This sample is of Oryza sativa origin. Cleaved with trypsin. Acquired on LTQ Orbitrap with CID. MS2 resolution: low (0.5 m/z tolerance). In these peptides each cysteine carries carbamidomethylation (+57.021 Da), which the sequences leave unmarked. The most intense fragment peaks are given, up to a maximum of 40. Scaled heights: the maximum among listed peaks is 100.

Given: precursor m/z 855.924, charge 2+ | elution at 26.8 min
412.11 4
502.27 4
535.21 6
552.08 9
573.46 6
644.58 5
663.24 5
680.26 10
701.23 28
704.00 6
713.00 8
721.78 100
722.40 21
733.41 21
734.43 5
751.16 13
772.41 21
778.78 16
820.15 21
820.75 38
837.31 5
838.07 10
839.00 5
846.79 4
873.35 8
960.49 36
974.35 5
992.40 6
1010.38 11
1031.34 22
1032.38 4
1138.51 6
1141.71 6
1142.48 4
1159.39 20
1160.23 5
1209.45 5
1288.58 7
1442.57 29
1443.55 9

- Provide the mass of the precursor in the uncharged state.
  1709.833 Da = 2 × (m/z − 1.00728).

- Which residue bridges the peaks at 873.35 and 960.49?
  The separation is 87.14, consistent with serine (S) at residue mass 87.03.

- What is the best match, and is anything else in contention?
  GPNPGEQASTAGAAANAVK, probability 99%

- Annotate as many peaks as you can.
  502.27 y5+
573.46 y6+
701.23 y8+
772.41 y9+
873.35 y10+
960.49 y11+
1031.34 y12+
1159.39 y13+
1288.58 y14+
1442.57 y16+
721.78 y16++
778.78 y17++
552.08 b6+
680.26 b7+
751.16 b8+
838.07 b9+
1010.38 b11+
1138.51 b13+
1209.45 b14+
713.00 y16-H2O++
535.21 b6-NH3+
663.24 b7-NH3+
820.15 b9-H2O+
992.40 b11-H2O+
846.79 prec-H2O++
839.00 b9+ isotope
1032.38 y12+ isotope
1160.23 y13+ isotope
1443.55 y16+ isotope

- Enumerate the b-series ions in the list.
  b6, b7, b8, b9, b11, b13 and b14.

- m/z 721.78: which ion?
  m/z 721.78 is due to y16++, that is, the last 16 residues (PGEQASTAGAAANAVK), charge 2+.

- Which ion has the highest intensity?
  It is y16++ at m/z 721.78: the last 16 residues (PGEQASTAGAAANAVK), charge 2+.